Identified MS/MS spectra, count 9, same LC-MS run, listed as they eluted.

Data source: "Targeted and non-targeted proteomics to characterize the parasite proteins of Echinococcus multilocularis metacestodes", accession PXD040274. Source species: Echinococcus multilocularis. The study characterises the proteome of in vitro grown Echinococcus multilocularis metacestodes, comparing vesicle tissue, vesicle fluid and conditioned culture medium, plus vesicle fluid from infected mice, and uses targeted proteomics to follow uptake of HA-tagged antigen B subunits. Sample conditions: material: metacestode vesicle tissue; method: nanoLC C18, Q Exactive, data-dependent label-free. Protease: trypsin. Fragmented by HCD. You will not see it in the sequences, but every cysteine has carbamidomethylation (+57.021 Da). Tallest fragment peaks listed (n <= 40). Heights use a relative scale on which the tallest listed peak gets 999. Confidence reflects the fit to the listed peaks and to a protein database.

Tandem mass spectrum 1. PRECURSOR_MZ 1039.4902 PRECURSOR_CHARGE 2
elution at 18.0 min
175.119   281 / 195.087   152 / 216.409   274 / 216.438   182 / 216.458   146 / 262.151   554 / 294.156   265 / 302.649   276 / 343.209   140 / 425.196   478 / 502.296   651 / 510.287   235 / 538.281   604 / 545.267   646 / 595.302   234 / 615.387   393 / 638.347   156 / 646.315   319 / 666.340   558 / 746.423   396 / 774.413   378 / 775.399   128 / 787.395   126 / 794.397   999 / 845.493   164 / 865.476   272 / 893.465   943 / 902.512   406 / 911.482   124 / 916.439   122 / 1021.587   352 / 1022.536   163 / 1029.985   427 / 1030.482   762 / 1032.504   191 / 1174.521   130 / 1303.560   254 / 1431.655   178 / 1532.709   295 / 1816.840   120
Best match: VSRSDLEEEEEKPASESR selected as M+1 99%
PTMs: none; Calculated monoisotopic mass: 2075.9607 Da; Residues the ladder does not order: V1-R3, S4-D5, L6-E7, P13-E16
Labelled peaks: [(175.119, "y1"), (262.151, "y2"), (343.209, "b3"), (545.267, "b5"), (646.315, "y6"), (774.413, "y7"), (787.395, "b7"), (916.439, "b8"), (1029.985, "p-H2O²⁺"), (1030.482, "p-NH3²⁺"), (1032.504, "y9"), (1174.521, "b10"), (1303.560, "b11"), (1431.655, "b12"), (1532.709, "y13")]

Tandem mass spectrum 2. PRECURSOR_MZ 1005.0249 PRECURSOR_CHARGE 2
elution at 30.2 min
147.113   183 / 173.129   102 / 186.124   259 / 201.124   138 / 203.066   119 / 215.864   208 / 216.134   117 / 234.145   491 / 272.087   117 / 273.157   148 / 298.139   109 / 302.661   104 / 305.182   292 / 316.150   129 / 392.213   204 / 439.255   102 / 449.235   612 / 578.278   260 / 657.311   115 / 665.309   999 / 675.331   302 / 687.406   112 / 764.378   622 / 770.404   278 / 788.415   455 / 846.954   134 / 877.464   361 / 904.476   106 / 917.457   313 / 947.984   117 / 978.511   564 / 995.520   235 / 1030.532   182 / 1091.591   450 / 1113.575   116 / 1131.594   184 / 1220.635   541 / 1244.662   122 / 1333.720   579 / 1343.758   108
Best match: LSDSSGKLELTIVSEGSASK selected as M+1 99%
PTMs: none; Calculated monoisotopic mass: 2007.0372 Da; Residues the ladder does not order: S4-K7
Labelled peaks: [(147.113, "y1"), (173.129, "a2"), (186.124, "internal-GK"), (201.124, "b2"), (203.066, "internal-SD"), (216.134, "y2-H2O"), (234.145, "y2"), (273.157, "internal-SGK"), (298.139, "b3-H2O"), (305.182, "y3"), (316.150, "b3"), (392.213, "y4"), (449.235, "y5"), (578.278, "y6"), (665.309, "y7"), (675.331, "b7"), (764.378, "y8"), (770.404, "b8-H2O"), (788.415, "b8"), (846.954, "y17²⁺"), (877.464, "y9"), (904.476, "y18²⁺"), (917.457, "b9"), (947.984, "y19²⁺"), (978.511, "y10"), (995.520, "p-H2O²⁺"), (1030.532, "b10"), (1091.591, "y11"), (1113.575, "b11-H2O"), (1131.594, "b11"), (1220.635, "y12"), (1244.662, "b12"), (1333.720, "y13")]

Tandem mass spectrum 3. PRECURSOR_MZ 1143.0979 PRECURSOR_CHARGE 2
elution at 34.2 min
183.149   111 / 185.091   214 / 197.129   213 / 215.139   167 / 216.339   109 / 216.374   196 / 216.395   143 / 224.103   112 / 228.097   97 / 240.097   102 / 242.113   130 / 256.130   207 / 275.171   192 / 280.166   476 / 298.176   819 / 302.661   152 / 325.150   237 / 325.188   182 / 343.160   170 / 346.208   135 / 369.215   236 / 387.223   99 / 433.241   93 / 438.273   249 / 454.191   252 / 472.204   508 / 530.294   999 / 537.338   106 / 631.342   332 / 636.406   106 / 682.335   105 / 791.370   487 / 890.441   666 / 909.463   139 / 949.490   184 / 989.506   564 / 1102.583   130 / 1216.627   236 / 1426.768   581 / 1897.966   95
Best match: LTTAPSGTEPINIVVCTPSAGAK selected as M+1 99%
PTMs: only the fixed ones; Calculated monoisotopic mass: 2283.1780 Da; Residues the ladder does not order: L1-T2, T3-A4, P5-E9, P10-I11, G21-K23
Labelled peaks: [(185.091, "internal-PS"), (197.129, "b2-H2O"), (215.139, "b2"), (224.103, "internal-PSG-H2O"), (242.113, "internal-PSG"), (256.130, "internal-APS"), (275.171, "y3"), (298.176, "b3-H2O"), (325.188, "internal-PIN"), (343.160, "internal-PSGT"), (346.208, "y4"), (369.215, "b4-H2O"), (387.223, "b4"), (433.241, "y5"), (438.273, "internal-PINI"), (472.204, "internal-PSGTE"), (530.294, "y6"), (537.338, "internal-PINIV"), (631.342, "y7"), (636.406, "internal-PINIVV"), (791.370, "y8"), (890.441, "y9"), (949.490, "y19²⁺"), (989.506, "y10"), (1102.583, "y11"), (1216.627, "y12"), (1426.768, "y14"), (1897.966, "y19")]

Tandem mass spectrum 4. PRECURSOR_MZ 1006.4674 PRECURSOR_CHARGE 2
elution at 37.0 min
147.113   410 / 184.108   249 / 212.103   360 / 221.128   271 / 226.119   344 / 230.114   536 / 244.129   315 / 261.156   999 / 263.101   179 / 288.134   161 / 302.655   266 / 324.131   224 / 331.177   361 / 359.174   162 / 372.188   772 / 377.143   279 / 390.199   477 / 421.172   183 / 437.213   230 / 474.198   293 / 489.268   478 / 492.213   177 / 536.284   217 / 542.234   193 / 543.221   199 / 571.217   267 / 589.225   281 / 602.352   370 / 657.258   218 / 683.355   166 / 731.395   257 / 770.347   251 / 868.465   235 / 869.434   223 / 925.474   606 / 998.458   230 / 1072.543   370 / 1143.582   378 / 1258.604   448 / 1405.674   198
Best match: AGTFDNFDAFGHELVENK selected as M+1 99%
PTMs: none; Calculated monoisotopic mass: 2009.9119 Da; Residues the ladder does not order: A1-T3, F4-D5, G11-H12
Labelled peaks: [(147.113, "y1"), (212.103, "b3-H2O"), (230.114, "b3"), (244.129, "y2-NH3"), (261.156, "y2"), (263.101, "internal-FD"), (324.131, "internal-GHE"), (359.174, "b4-H2O"), (372.188, "y3-H2O"), (377.143, "internal-FDN"), (390.199, "y3"), (421.172, "internal-GTFD"), (437.213, "internal-GHEL"), (474.198, "b5-H2O"), (489.268, "y4"), (492.213, "b5"), (589.225, "b6-NH3"), (602.352, "y5"), (731.395, "y6"), (925.474, "y8"), (1072.543, "y9"), (1143.582, "y10"), (1258.604, "y11"), (1405.674, "y12")]

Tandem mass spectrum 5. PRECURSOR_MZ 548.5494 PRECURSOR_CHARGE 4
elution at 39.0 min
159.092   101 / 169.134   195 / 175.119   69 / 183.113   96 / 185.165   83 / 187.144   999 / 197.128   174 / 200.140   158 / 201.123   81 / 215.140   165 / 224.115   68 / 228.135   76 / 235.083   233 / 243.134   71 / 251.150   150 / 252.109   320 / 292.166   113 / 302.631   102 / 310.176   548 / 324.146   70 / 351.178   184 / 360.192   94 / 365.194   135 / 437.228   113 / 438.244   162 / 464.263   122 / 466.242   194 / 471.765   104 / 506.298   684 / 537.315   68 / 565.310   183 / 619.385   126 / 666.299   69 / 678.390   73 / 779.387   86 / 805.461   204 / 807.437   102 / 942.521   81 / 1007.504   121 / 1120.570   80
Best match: TLNHVLEVNDLHWIPVYK selected as M+1 99%
PTMs: none; Calculated monoisotopic mass: 2189.1633 Da; Residues the ladder does not order: T1-L2, N3-H4, V8-L11, P15-V16, Y17-K18
Labelled peaks: [(159.092, "Imm-W"), (187.144, "a2"), (197.128, "b2-H2O"), (200.140, "internal-LN-CO"), (215.140, "b2"), (224.115, "internal-NH-CO"), (228.135, "internal-LN"), (243.134, "internal-LE"), (251.150, "internal-LH"), (252.109, "internal-NH"), (292.166, "y2-H2O"), (310.176, "y2"), (324.146, "internal-HW"), (351.178, "internal-NHV"), (360.192, "internal-PVY"), (365.194, "internal-LNH"), (437.228, "internal-LHW"), (438.244, "a4"), (464.263, "internal-LNHV"), (466.242, "b4"), (471.765, "y7²⁺"), (506.298, "y4"), (537.315, "a5"), (565.310, "b5"), (619.385, "y5"), (678.390, "b6"), (805.461, "y6"), (807.437, "b7"), (942.521, "y7")]

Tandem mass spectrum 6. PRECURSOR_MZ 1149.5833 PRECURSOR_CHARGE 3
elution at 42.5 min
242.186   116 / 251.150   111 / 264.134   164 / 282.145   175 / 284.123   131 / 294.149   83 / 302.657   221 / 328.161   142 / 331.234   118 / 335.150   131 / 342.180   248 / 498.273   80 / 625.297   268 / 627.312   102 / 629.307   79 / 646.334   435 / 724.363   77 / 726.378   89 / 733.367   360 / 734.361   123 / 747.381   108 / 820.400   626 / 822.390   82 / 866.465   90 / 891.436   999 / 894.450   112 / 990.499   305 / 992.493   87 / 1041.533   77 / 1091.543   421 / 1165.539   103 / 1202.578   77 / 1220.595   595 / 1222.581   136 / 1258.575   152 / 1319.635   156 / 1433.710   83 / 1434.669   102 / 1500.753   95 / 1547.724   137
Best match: LKPPFPADVGLFGCPTTVNNVETVASSPTICR selected as M+2 90%
PTMs: only the fixed ones; Calculated monoisotopic mass: 3443.7217 Da; Residues the ladder does not order: L1-K2, P3-N19, N20-V21, P28-I30, C31-R32
Labelled peaks: [(242.186, "b2"), (284.123, "internal-PAD"), (328.161, "internal-VNN"), (335.150, "y2"), (342.180, "internal-PPF"), (625.297, "internal-PPFPAD"), (627.312, "internal-PFPADV"), (629.307, "y5-NH3"), (646.334, "y5"), (733.367, "y6"), (820.400, "y7"), (891.436, "y8"), (990.499, "y9"), (1091.543, "y10"), (1202.578, "y11-H2O"), (1220.595, "y11"), (1433.710, "y13")]

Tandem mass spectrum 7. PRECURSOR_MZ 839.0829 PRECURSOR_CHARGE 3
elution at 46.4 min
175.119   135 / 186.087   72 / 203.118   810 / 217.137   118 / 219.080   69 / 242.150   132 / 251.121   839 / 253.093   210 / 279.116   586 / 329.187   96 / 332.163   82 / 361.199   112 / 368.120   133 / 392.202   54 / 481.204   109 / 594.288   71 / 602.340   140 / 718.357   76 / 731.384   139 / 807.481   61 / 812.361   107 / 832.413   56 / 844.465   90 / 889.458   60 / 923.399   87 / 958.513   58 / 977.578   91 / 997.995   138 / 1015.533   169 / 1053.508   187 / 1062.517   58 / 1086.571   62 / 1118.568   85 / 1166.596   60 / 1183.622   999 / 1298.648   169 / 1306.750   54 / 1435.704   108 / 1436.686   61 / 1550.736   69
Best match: FMIQSMILDHDPAGNLEQIWR selected as M+1 99%
PTMs: none; Calculated monoisotopic mass: 2513.2195 Da; Residues the ladder does not order: F1-M2, S5-I7, Q18-I19
Labelled peaks: [(175.119, "y1"), (219.080, "internal-SM"), (242.150, "internal-IQ"), (251.121, "a2"), (253.093, "internal-DH"), (279.116, "b2"), (332.163, "internal-SMI"), (361.199, "y2"), (368.120, "internal-DHD"), (392.202, "b3"), (481.204, "internal-LDHD"), (602.340, "y4"), (718.357, "y12²⁺"), (731.384, "y5"), (832.413, "y14²⁺"), (844.465, "y6"), (958.513, "y7"), (997.995, "y17²⁺"), (1015.533, "y8"), (1053.508, "y18-NH3²⁺"), (1086.571, "y9"), (1118.568, "y19²⁺"), (1166.596, "y10-NH3"), (1183.622, "y10"), (1298.648, "y11"), (1435.704, "y12"), (1550.736, "y13")]

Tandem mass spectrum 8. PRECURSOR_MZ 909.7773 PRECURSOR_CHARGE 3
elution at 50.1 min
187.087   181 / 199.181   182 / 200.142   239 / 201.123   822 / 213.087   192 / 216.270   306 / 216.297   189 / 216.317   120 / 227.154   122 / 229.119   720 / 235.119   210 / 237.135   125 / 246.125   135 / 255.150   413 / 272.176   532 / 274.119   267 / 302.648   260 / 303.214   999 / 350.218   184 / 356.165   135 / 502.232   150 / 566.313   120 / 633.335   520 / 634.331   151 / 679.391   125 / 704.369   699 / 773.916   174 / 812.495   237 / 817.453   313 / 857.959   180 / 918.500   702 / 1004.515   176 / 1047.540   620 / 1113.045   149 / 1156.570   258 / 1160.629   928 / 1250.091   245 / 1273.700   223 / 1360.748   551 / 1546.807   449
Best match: VEWSGCSSSSIWSILETLASQDKR selected as M+1 99%
PTMs: only the fixed ones; Calculated monoisotopic mass: 2725.3017 Da; Residues the ladder does not order: V1-E2, G5-C6, S7-I11, S20-D22, K23-R24
Labelled peaks: [(201.123, "a2"), (229.119, "b2"), (246.125, "internal-WS-CO"), (274.119, "internal-WS"), (303.214, "y2"), (502.232, "b4"), (633.335, "y5"), (704.369, "y6"), (773.916, "y13²⁺"), (817.453, "y7"), (918.500, "y8"), (1004.515, "y18²⁺"), (1047.540, "y9"), (1113.045, "y20²⁺"), (1156.570, "y21²⁺"), (1160.629, "y10"), (1273.700, "y11"), (1360.748, "y12"), (1546.807, "y13")]

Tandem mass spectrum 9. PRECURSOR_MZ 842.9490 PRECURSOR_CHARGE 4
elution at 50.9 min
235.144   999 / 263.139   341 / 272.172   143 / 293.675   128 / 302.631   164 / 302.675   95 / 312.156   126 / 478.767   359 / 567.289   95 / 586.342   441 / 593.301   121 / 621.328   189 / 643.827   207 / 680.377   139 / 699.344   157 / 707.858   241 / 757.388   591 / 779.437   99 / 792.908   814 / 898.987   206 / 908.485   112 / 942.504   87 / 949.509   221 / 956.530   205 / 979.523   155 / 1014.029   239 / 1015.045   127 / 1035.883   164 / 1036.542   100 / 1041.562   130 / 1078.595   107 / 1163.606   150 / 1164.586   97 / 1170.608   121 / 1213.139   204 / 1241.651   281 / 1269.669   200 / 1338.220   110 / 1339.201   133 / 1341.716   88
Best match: YVSAATVHLVEAVETLVAVQTNDALADSARPR selected as M+2 99%
PTMs: none; Calculated monoisotopic mass: 3365.7579 Da; Residues the ladder does not order: Y1-V2, S3-V7, L16-V17, T21-D23, A24-D27, S28-R30, P31-R32
Labelled peaks: [(235.144, "a2"), (263.139, "b2"), (272.172, "y2"), (293.675, "y5²⁺"), (478.767, "y9²⁺"), (586.342, "y5"), (621.328, "b12²⁺"), (643.827, "y12²⁺"), (699.344, "y13-NH3²⁺"), (707.858, "y13²⁺"), (757.388, "y14²⁺"), (792.908, "y15²⁺"), (898.987, "y17²⁺"), (942.504, "b9"), (949.509, "y18²⁺"), (956.530, "y9"), (1014.029, "y19²⁺"), (1041.562, "b10"), (1163.606, "y22²⁺"), (1170.608, "b11"), (1213.139, "y23²⁺"), (1241.651, "b12"), (1269.669, "y24²⁺"), (1338.220, "y25²⁺")]